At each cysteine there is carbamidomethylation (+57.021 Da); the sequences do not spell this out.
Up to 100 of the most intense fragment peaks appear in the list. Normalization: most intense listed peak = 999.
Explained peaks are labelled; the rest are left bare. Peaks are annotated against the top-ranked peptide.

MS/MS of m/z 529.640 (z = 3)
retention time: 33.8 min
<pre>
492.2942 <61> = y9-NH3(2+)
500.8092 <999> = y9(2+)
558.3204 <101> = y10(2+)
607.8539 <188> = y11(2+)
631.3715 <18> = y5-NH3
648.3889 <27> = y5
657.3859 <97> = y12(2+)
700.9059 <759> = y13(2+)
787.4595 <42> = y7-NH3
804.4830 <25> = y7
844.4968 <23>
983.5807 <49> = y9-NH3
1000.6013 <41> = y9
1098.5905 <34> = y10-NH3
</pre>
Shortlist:
1) SVSVVDPVGVGIFRR, near certain
Modifications: none
Intensity explained: 99%
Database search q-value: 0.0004

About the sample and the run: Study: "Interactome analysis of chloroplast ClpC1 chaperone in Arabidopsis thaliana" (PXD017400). Organism(s): Arabidopsis thaliana. Experimental condition: material: rosette leaf, StrepTactin affinity eluate. The peptides come from proteins digested with trypsin. The data come from Q Exactive.